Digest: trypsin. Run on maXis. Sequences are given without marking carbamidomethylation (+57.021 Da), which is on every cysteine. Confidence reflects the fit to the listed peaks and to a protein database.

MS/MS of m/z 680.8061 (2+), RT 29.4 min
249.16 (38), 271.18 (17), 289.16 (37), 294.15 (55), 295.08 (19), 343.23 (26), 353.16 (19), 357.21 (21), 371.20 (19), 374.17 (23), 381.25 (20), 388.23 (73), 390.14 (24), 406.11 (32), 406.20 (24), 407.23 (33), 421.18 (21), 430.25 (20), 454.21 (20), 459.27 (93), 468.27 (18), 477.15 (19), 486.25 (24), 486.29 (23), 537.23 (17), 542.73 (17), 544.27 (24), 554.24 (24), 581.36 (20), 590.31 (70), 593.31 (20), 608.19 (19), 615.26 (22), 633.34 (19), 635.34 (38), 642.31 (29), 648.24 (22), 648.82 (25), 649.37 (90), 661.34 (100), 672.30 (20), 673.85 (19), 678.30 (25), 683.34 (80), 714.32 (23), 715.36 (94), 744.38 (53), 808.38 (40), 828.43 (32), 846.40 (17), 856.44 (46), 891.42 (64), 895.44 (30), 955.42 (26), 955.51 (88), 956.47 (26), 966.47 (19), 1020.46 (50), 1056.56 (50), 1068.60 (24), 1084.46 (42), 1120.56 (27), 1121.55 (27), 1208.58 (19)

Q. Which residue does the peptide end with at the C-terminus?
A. Arginine, R.

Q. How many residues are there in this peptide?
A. Residue count: 12.

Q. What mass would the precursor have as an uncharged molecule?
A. A neutral mass of 1359.598 Da follows from (m/z − 1.00728) × 2.

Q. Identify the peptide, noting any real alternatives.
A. IYEM(+15.99)M(+15.99)AMAVGGR (firm, 99%)

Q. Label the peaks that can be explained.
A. 289.16 y3 +GGR, 388.23 y4 +V, 459.27 y5 +A, 590.31 y6 +M, 661.34 y7 +A, 808.38 y8 +M(+15.99), 955.42 y9 +M(+15.99), 1084.46 y10 +E, 542.73 y10 2+, 406.20 b3 +IYE, 744.38 y8-CH4SO, 891.42 y9-CH4SO, 1020.46 y10-CH4SO, 615.26 y11-H2O 2+, 249.16 a2, 672.30 precursor-NH3 2+
Probably co-isolated: KIDEQIEVIM(+15.99)K, 2+, precursor 681.37. Ions: 294.15 y2, 357.21 b3, 407.23 y3, 856.44 b7, 955.51 b8, 1068.60 b9, 1120.56 y9